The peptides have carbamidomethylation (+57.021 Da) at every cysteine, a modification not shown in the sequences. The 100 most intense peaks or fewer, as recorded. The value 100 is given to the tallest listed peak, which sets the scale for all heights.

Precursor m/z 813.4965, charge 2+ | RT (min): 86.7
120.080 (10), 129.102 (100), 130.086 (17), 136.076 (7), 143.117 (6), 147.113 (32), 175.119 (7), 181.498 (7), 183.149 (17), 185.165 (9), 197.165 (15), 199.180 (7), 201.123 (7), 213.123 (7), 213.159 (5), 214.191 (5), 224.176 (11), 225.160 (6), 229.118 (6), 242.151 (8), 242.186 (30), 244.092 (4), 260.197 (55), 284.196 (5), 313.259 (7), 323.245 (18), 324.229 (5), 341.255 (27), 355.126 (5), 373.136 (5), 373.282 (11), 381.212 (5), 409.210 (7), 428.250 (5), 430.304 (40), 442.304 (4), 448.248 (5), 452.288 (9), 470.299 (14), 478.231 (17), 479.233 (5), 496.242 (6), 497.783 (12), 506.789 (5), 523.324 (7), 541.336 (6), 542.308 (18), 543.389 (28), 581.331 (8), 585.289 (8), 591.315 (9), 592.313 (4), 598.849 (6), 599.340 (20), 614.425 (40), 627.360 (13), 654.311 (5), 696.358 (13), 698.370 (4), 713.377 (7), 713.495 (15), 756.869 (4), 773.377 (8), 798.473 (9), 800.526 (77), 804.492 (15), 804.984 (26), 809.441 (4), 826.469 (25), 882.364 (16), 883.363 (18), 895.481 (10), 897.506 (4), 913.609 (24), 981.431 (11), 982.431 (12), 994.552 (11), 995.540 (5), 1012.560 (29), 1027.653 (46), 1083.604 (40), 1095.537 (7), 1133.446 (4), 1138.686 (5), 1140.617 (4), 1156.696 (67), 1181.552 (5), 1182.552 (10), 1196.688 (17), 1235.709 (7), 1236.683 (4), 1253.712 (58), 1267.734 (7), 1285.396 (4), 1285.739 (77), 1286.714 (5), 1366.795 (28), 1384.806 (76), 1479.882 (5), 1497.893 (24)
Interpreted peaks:
mz,ion
147.113,y1
260.197,y2
373.282,y3
430.304,y4
543.389,y5
614.425,y6
713.495,y7
800.526,y8
913.609,y9
1027.653,y10
1156.696,y11
1285.739,y12
1384.806,y13
1497.893,y14
242.186,b2
341.255,b3
470.299,b4
599.340,b5
713.377,b6
826.469,b7
1012.560,b9
506.789,b9++
1083.604,b10
542.308,b10++
1196.688,b11
598.849,b11++
1253.712,b12
627.360,b12++
1366.795,b13
1479.882,b14
129.102,y1-H2O
130.086,y1-NH3
1138.686,y11-H2O
1267.734,y12-H2O
224.176,b2-H2O
225.160,b2-NH3
323.245,b3-H2O
324.229,b3-NH3
452.288,b4-H2O
581.331,b5-H2O
696.358,b6-NH3
809.441,b7-NH3
448.248,b8-H2O++
994.552,b9-H2O
995.540,b9-NH3
497.783,b9-H2O++
1235.709,b12-H2O
1236.683,b12-NH3
214.191,a2
313.259,a3
442.304,a4
798.473,a7
804.492,prec-H2O++
804.984,prec-NH3++
185.165,LV-CO internal
201.123,IS internal
213.159,LV internal
229.118,VE internal
242.151,ALG internal
244.092,EN internal
284.196,VAL internal
355.126,EEN-H2O internal
373.136,EEN internal
Possible peptides: {"KLVEENISVALGILK": "very strong, 99%"}
Calculated monoisotopic mass: 1624.9764 Da
Matched intensity: 82%
Bonds covered: 14 of 14

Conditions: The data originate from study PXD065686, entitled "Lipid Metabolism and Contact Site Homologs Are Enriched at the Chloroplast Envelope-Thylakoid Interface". Origin (species): Lathyrus oleraceus. The sample: material: chloroplast membrane fraction; extract: sucrose gradient membrane fraction, in-gel tryptic digest. Protease for the digest: trypsin. Recorded on Orbitrap Eclipse.